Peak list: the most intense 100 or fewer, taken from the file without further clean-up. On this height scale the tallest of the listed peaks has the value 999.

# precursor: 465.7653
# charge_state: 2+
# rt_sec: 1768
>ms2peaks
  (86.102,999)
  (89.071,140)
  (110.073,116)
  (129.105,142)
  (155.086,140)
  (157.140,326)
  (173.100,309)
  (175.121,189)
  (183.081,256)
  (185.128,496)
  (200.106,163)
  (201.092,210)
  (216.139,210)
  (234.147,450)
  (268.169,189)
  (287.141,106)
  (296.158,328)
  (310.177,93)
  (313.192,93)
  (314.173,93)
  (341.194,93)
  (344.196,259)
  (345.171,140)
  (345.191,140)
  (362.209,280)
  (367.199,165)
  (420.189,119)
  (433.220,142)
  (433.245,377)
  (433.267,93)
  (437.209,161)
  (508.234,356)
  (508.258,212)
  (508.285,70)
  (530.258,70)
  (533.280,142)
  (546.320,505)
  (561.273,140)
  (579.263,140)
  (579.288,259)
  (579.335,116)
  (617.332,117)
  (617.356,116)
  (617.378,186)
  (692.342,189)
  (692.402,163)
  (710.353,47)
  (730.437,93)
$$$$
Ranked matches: {"EALALAQSK": "99%"}
Molecular formula: C40H71N11O14; Mass error: -2.3 ppm; Share of listed intensity explained: 36%; Bonds covered: 6 of 8; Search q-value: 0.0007; Protein match: Large ribosomal subunit protein uL16 (rplP, P56041); Taxon: Helicobacter pylori; Neutral mass: 929.516 Da; Order not shown by the fragments: E1-A2, S8-K9
Annotated peaks:
183.081: b2-H2O
201.092: b2
216.139: y2-H2O
234.147: y2
296.158: b3-H2O
313.192: LAQ internal
314.173: b3
344.196: y3-H2O
345.171: y3-NH3
362.209: y3
367.199: b4-H2O
433.245: y4
546.320: y5
617.356: y6
730.437: y7

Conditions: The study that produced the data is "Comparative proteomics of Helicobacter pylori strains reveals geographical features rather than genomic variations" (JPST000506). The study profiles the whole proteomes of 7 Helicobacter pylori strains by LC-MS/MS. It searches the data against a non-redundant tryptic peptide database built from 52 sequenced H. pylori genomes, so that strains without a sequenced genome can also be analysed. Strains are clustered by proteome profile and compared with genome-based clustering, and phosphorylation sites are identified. Recorded for this sample: organism: Helicobacter pylori. Cleaved with trypsin.